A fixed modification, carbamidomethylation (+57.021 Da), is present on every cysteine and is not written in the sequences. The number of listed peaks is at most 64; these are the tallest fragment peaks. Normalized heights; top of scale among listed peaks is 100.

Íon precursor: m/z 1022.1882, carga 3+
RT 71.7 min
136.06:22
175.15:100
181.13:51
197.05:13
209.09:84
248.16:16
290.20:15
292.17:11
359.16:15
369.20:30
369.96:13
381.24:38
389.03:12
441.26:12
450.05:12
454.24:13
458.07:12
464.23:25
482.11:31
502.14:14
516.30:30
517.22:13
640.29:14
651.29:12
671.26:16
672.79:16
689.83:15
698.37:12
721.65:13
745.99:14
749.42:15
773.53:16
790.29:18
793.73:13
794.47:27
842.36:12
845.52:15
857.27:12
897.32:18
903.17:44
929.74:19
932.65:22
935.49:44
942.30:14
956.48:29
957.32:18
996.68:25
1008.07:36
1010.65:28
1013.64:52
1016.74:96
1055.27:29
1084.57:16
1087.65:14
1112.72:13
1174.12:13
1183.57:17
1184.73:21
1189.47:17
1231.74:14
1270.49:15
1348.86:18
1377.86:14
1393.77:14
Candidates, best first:
1. FPNPNDRDHLATLSFRPLQFVTEGHR - 90%
Molecular formula: C137H206N42O39; Mass error: +0.0 ppm; Explained intensity: 28%; Measured neutral mass: 3063.543 Da; Order not fixed by the main ion series: F1-N3, P4-D6, H9-T12, L13-R16, P17-Q19, V21-E23, G24-H25
What each peak is:
175.15: y1
903.17: y23+++
369.20: y3
1055.27: y18++
956.48: b8
794.47: y20+++
932.65: b16-H2O++
1348.86: b23++
957.32: b8 iso1
1183.57: y10
1189.47: b10-NH3
845.52: y7
689.83: b12++
359.16: b3
1112.72: y19++
698.37: y6

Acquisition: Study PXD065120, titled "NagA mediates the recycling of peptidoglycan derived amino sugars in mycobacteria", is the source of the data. Species sampled: Mycolicibacterium smegmatis. enzyme=trypsin. Source instrument: Orbitrap Fusion. Fragment masses are of low resolution, good to about 0.5 m/z.